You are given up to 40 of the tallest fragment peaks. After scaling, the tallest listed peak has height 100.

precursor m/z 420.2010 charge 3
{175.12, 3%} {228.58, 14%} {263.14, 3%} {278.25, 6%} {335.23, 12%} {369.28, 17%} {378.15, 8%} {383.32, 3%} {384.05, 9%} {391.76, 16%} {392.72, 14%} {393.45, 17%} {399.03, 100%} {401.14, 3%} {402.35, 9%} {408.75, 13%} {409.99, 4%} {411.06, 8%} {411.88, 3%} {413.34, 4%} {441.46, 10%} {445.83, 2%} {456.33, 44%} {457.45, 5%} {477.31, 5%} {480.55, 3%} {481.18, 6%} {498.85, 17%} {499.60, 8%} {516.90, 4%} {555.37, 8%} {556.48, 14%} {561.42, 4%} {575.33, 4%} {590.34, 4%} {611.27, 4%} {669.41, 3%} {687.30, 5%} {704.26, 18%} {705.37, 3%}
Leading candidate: M[Oxidation]DDVLNVSGHR - 0.99
PTMs: oxidation on M1; Precursor error: +3.2 ppm; Cleavages seen: 9 of 10; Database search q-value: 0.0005
What each peak is:
mz,ion
175.12,y1+ +R
369.28,y3+ +GH
456.33,y4+ +S
228.58,y4++
555.37,y5+ +V
278.25,y5++
669.41,y6+ +N
335.23,y6++
391.76,y7++ +L
441.46,y8++ +V
498.85,y9++ +D
556.48,y10++ +D
263.14,b2+ +M[Oxidation]D
378.15,b3+ +D
477.31,b4+ +V
590.34,b5+ +L
704.26,b6+ +N
402.35,b7++ +V
445.83,b8++ +S
687.30,b6-NH3+
393.45,b7-H2O++
457.45,y4+ iso1
705.37,b6+ iso1

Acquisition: In terms of species, the sample is from Magallana gigas. The sample: material: gill mitochondria. The digesting enzyme was trypsin. Fragmentation used: CID. Low-resolution MS/MS; allow 0.5 m/z on fragment masses.